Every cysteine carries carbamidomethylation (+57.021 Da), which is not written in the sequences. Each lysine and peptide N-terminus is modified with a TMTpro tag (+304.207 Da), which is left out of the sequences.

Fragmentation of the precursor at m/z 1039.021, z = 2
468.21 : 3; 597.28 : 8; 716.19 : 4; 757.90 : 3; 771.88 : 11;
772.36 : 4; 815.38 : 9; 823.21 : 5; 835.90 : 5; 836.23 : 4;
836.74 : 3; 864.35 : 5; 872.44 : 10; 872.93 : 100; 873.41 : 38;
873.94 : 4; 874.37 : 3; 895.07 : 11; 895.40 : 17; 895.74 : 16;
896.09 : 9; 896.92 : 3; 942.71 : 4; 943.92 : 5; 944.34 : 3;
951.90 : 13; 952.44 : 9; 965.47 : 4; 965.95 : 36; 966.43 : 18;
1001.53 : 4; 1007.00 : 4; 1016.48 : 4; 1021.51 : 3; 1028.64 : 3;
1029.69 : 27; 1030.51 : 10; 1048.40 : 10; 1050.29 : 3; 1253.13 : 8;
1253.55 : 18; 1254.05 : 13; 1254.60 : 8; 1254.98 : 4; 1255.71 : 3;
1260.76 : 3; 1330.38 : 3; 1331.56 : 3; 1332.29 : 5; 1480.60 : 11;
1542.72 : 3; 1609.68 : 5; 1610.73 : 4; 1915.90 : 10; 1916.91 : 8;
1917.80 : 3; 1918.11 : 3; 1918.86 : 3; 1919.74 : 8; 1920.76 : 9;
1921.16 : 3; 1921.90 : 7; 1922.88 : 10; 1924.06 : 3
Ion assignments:
ion	m/z
y6	823.21
y8	1048.40
y9	1480.60
y10	1609.68
b1	468.21
b2	597.28
b3	1029.69
b7	1542.72
b7^2	771.88
b8^2	815.38
b9^2	872.93
b10^2	965.95
a3	1001.53
b3 isotope	1030.51
y10 isotope	1610.73
Assignment: YEKPQCQSDWQ
Conf.: very strong
Close rivals: none found
PTMs: only the fixed ones
Formula: C79[13C]14H139N19[15N]4O28S
Calculated monoisotopic mass: 2076.0232 Da
Matched intensity: 41%
Bond coverage: 8 of 10
Cleavage: one end was not made by the enzyme
Stretches of unproven order: P4-Q5, C6-Q7

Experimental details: The sample under study is from Macaca mulatta. Conditions of this sample: run type: fraction series; material: seminal fluid; mixed conditions: pre-THC, moderate THC, heavy THC and post-discontinuation samples plus pooled reference. The proteins had been digested by trypsin. Mass spectrometer used: Orbitrap Fusion. Fragments were measured at unit resolution, so match them within 0.5 m/z.